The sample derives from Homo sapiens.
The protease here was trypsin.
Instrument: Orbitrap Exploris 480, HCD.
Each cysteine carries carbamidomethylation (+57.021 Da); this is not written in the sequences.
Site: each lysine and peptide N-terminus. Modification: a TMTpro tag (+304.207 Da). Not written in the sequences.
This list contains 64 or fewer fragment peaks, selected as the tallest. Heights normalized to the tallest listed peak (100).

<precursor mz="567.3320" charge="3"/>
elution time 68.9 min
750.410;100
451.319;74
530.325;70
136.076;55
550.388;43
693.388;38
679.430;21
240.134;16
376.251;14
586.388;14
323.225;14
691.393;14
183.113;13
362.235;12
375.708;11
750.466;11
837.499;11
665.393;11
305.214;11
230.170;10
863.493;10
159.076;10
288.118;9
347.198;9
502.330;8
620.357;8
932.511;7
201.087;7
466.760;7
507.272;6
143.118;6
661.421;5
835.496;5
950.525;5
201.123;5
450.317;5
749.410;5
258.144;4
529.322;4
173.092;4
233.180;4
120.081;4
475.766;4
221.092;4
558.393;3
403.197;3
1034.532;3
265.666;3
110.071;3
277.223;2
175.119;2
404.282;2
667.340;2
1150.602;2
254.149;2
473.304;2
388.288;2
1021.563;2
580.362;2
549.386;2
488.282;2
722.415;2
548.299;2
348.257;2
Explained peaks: y(1) (451.319), y(2) (550.388), y(3) (679.430), y(4) (750.466), y(5) (837.499), b(1) (362.235), b(3) (530.325), b(4) (693.388), b(5) (750.410), b(6) (863.493), b(7) (950.525), b(8) (1021.563), b(9) (1150.602), y(3)-H2O (661.421), b(7)-H2O (932.511), a(3) (502.330), a(4) (665.393), a(5) (722.415), a(6) (835.496), int SA (159.076), int AE-CO (173.092), int LS-H2O (183.113), int AE (201.087), int LS (201.123), int YG (221.092), int GLS-H2O (240.134), int GLS (258.144), int SAE (288.118), imm(Y) (136.076), tag ion (305.214)
Assignment: GPAYGLSAEVK
Confidence: almost certain, 99%
Theoretical neutral mass: 1698.9802 Da | Mass error: -3.5 ppm | Backbone bonds with an ion: 9 of 10 | Source protein: Calponin-1 (CNN1, P51911) | Location: 9-19 | Stretches of unproven order: P2-A3